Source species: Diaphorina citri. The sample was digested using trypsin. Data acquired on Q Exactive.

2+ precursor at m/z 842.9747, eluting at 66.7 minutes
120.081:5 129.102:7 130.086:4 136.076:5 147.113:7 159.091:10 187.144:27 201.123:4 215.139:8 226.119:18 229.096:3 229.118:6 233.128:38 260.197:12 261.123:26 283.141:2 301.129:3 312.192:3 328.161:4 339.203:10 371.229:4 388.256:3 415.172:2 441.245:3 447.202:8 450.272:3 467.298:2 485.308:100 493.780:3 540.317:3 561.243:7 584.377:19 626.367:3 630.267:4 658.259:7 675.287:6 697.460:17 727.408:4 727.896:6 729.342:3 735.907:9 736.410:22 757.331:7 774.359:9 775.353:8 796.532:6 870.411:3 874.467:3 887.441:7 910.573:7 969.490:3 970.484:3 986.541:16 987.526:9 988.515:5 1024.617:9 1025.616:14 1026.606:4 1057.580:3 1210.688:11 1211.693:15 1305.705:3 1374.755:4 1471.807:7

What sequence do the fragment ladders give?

The neutral mass is 1683.935 Da for the 2+ precursor at m/z 842.9747.

Take water plus a proton (19.018) as the start and read the y series from the C-terminus:
y1 147.113: +128.095 = K
y2 260.197: +113.084 = L/I
y3 388.256: +128.059 = Q
y4 485.308: +97.052 = P
y5 584.377: +99.069 = V
y6 697.460: +113.083 = L/I
y7 796.532: +99.072 = V
y8 910.573: +114.041 = N
y9 1024.617: +114.044 = N
y10 1210.688: +186.071 = W
The gap from the last y ion to the whole peptide (MH+) is 474.25, which corresponds to an unassigned stretch

Reading from the N-terminal end, the b series starts at a proton (1.007):
b2 215.139: +214.132 = possibly L/I + T
b3 312.192: +97.053 = P

The complement of y 1210.688 lies 163.07 from b 312.192: Y

What the steps support is <214.132>PYWNNVLVPQLK; they leave the rest open. I and L are not distinguished.

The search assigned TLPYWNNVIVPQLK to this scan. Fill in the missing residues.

- TL: calculated 214.132, observed 214.132
Total: 1683.935 Da calculated, 1683.935 Da from the precursor.

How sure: 0.99
Peak labels: 129.102 = y1-H2O, 130.086 = y1-NH3, 136.076 = immonium Y, 147.113 = y1, 159.091 = immonium W, 187.144 = a2, 215.139 = b2, 226.119 = PQ internal, 233.128 = PY-CO internal, 260.197 = y2, 261.123 = PY internal, 301.129 = WN internal, 312.192 = b3, 328.161 = NNV internal, 339.203 = PQL internal, 371.229 = y3-NH3, 388.256 = y3, 415.172 = WNN internal, 441.245 = NNVI internal, 447.202 = PYW internal, 467.298 = y4-H2O, 485.308 = y4, 561.243 = PYWN internal, 584.377 = y5, 675.287 = PYWNN internal, 697.460 = y6, 735.907 = y12++, 774.359 = PYWNNV internal, 796.532 = y7, 910.573 = y8, 970.484 = b8-H2O, 1024.617 = y9, 1210.688 = y10, 1211.693 = y10 isotope